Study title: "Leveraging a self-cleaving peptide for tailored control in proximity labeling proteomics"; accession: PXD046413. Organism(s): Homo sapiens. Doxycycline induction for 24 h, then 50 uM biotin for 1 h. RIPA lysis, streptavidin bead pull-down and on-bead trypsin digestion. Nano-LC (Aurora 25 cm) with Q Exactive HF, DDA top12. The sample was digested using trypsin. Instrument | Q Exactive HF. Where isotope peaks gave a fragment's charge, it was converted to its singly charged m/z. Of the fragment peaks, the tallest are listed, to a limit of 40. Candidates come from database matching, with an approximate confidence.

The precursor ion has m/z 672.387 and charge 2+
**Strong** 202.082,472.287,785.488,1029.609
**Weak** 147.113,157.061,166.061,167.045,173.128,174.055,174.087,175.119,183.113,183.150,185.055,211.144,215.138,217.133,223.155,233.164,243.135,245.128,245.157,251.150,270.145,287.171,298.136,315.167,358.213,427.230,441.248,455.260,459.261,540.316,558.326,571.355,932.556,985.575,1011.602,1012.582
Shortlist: {"SNIPFITVPLSR": 0.99}
Modifications: none; Elemental formula: C62H102N16O17; Monoisotopic mass: 1342.7609 Da; Intensity explained: 89%; Backbone bonds with an ion: 7 of 11; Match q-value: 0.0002; Protein: Delta-1-pyrroline-5-carboxylate synthase (ALDH18A1, P54886); Residues: 44-55; Taxon: Homo sapiens; Residues whose order the peaks leave open: S1-N2, I6-T7, P9-S11
Peaks accounted for: 175.119 (y1) | 472.287 (y4) | 571.355 (y5) | 785.488 (y7) | 932.556 (y8) | 1029.609 (y9) | 202.082 (b2) | 315.167 (b3) | 455.260 (y4-NH3) | 1011.602 (y9-H2O) | 1012.582 (y9-NH3) | 185.055 (b2-NH3) | 298.136 (b3-NH3) | 174.087 (a2) | 287.171 (a3) | 183.150 (int(IP-CO)) | 211.144 (int(IP)) | 215.138 (int(IT)) | 217.133 (int(PF-CO)) | 245.128 (int(PF)) | 358.213 (int(IPF)) | 459.261 (int(PFIT)) | 558.326 (int(PFITV))